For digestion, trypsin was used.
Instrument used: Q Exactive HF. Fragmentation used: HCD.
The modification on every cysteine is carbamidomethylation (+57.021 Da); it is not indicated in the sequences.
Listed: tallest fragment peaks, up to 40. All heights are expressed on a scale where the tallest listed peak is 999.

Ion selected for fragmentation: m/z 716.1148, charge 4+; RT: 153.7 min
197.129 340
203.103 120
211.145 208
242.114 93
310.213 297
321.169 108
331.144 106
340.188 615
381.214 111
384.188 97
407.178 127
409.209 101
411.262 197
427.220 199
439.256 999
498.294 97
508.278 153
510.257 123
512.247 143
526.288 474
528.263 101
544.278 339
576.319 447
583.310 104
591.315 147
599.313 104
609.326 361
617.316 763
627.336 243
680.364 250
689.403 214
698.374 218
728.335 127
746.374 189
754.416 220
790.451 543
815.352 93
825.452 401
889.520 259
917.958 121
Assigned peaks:
- 576.32: y5
- 689.40: y6
- 790.45: y7
- 889.52: y8
- 917.96: y18++
- 203.10: b2
- 583.31: b6
- 746.37: b7
- 242.11: int. PGS
- 331.14: int. LGC
- 381.21: int. PPSV
- 384.19: int. PGSAA
- 512.25: int. PGSAAQ
- 544.28: int. PPSVY
First choice: TTPPSVYPLAPGSAAQTN(+0.98)SMVTLGCLVK [tentative]; TTPPSVYPLAPGSAAQ(+0.98)TNSMVTLGCLVK [tentative]
The doubt is over which residue is modified.